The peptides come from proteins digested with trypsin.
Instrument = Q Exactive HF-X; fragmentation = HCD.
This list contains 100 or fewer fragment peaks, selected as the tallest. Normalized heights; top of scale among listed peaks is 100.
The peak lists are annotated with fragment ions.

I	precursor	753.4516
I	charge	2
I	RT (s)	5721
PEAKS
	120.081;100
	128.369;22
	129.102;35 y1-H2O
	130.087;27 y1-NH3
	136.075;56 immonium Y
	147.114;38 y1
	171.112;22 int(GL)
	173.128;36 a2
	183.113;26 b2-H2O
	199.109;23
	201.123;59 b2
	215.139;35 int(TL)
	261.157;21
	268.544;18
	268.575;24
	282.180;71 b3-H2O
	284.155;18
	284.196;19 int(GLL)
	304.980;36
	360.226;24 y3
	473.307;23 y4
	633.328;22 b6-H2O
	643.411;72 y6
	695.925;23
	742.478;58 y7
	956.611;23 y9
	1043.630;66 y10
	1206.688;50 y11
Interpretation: ISVYSTLVGLLNVK
How sure: 99%
Mods: none | Theoretical neutral mass: 1504.8865 Da | Error: +1.4 ppm | Share of listed intensity explained: 73% | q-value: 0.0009 | Observed mass: 1504.889 Da